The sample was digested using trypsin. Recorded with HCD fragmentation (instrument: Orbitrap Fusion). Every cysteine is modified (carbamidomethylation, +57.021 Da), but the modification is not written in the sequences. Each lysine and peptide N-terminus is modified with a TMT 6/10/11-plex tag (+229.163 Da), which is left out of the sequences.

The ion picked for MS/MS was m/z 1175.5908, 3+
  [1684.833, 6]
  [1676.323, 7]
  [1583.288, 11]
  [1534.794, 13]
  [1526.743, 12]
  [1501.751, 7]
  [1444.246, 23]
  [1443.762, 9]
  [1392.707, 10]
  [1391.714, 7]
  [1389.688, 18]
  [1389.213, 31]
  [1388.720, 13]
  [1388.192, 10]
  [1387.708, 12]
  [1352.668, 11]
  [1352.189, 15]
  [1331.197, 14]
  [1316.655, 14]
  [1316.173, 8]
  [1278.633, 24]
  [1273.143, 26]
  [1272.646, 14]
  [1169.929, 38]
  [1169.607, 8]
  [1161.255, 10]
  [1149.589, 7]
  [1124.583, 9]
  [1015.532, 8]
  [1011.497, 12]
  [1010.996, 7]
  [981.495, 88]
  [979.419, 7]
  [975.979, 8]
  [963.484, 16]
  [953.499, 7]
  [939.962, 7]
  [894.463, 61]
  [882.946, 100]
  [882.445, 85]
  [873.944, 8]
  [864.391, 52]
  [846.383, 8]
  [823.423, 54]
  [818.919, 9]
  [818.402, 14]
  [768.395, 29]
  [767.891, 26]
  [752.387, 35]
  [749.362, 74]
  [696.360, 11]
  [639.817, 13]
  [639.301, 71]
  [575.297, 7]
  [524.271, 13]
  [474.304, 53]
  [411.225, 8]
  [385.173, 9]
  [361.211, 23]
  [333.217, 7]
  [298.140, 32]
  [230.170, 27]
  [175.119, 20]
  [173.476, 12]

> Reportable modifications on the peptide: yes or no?
Yes, it is modified: deamidation on N23.

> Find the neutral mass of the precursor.
3523.751 Da, found by subtracting 1.00728 from the m/z and multiplying the difference by 3.

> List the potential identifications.
MYDLAASPAEILAADGATPTKDN[Deamidated]CDSVIR
Est. probability: 0.99
Close rivals: none in contention

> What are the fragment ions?
* 175.119 = y1
* 230.170 = cleaved tag
* 298.140 = internal PAE
* 333.217 = a1
* 361.211 = b1
* 385.173 = internal SPAE
* 411.225 = internal PAEI
* 474.304 = y4
* 524.271 = b2
* 639.301 = b3
* 749.362 = y6
* 752.387 = b4
* 767.891 = y11++
* 768.395 = y11++ isotope
* 823.423 = b5
* 846.383 = y7-H2O
* 864.391 = y7
* 882.445 = y14++
* 882.946 = y14++ isotope
* 894.463 = b6
* 939.962 = y15++
* 953.499 = a7
* 963.484 = b7-H2O
* 979.419 = y8
* 981.495 = b7
* 1010.996 = y17++
* 1011.497 = y17++ isotope
* 1149.589 = b9
* 1169.929 = p-NH3+++
* 1272.646 = y22++
* 1273.143 = y22++ isotope
* 1278.633 = b10
* 1316.173 = y23++
* 1331.197 = b22++
* 1388.720 = b23++
* 1389.213 = b23++ isotope
* 1391.714 = b11
* 1392.707 = b11 isotope

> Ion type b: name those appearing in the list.
b1, b2, b3, b4, b5, b6, b7, b9, b10, b11, b22 and b23.

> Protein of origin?
Uncharacterized protein (CHLRE_09g392867v5, A0A2K3DCH9), residues 2869 to 2897; the same sequence is also encoded elsewhere (other genes: 1).

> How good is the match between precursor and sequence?
The error is -2.1 ppm relative to the theoretical m/z of 1175.5933.

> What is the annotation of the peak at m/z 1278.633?
For m/z 1278.633, the assignment is b10: the first 10 residues (MYDLAASPAE), charge 1+.